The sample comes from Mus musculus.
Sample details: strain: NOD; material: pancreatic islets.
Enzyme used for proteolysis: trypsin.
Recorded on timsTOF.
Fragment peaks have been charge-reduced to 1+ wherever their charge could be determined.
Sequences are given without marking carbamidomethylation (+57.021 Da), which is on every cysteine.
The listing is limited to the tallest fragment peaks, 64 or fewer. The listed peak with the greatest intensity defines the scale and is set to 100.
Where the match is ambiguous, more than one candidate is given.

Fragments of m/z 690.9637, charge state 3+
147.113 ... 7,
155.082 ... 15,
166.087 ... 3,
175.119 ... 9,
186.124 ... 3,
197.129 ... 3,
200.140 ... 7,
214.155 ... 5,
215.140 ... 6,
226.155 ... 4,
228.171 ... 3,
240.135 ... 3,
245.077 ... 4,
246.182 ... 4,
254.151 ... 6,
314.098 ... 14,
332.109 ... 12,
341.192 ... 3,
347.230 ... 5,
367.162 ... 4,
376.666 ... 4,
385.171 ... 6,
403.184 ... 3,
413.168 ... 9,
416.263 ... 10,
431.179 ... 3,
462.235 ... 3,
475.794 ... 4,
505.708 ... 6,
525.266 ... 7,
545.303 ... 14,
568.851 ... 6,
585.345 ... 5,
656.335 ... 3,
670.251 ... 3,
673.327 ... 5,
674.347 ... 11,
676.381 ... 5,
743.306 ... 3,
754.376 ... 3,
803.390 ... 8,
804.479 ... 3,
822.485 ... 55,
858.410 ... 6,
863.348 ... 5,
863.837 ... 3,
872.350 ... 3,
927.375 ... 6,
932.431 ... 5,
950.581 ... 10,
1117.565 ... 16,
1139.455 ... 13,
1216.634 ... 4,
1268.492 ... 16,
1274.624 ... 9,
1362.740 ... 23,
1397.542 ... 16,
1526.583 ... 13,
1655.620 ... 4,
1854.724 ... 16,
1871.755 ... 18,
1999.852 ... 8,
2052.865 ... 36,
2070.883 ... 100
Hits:
1) AKQEEKEEEEEEEAVAR and a calcium ion in place of two protons (+37.947 Da), position not fixed by the fragments	90%
Source protein: Chromogranin-A (Chga, P26339)
Protein positions: 233-249
Species: Mus musculus
Annotation: 175.119 (y1+), 200.140 (b2+), 416.263 (y4+), 505.708 (b8++), 545.303 (y5+), 656.335 (y6-H2O+), 670.251 (y11-H2O++), 674.347 (y6+), 743.306 (y12++), 803.390 (y7+), 863.837 (b14++), 872.350 (y14++), 927.375 (y15-H2O++), 932.431 (y8+), 1139.455 (b9+), 1268.492 (b10+), 1397.542 (b11+), 1526.583 (b12+), 1655.620 (b13+), 1854.724 (y15-NH3+), 1871.755 (y15+), 1999.852 (y16+), 2070.883 (precursor+)